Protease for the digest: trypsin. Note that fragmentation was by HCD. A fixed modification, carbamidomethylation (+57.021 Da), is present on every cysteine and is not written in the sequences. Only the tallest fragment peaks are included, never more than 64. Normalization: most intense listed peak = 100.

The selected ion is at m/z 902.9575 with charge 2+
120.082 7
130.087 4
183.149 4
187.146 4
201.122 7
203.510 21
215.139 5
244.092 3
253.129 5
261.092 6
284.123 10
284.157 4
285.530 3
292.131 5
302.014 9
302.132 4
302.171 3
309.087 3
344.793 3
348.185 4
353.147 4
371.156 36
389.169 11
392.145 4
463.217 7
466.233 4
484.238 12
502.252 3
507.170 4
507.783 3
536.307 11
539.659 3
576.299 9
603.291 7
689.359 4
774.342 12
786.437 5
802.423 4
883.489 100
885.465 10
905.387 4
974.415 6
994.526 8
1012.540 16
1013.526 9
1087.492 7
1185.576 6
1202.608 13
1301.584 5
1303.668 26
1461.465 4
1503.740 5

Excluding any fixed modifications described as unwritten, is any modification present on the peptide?
Yes. To report: oxidation to kynurenine on W7.

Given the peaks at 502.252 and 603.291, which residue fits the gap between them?
The residue matching the gap of 101.039 is threonine (T), residue mass 101.048.

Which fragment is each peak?
y4 at 348.185; y5 at 463.217; y6 at 576.299; y8 at 786.437; y9 at 883.489; y10 at 1012.540; y11 at 1202.608; y12 at 1303.668; b3 at 302.132; b4 at 389.169; b5 at 502.252; b6 at 603.291; y1-NH3 at 130.087; y10-H2O at 994.526; y11-NH3 at 1185.576; b3-H2O at 284.123; b4-H2O at 371.156; b5-H2O at 484.238; internal-IT-CO at 187.146; internal-SI at 201.122; internal-IT at 215.139; internal-TW[Trp->Kynurenin] at 292.131; internal-SIT at 302.171; internal-PPLLD at 536.307

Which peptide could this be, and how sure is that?
DSVSITW[Trp->Kynurenin]EPPLLDGGSK
Match confidence: 90%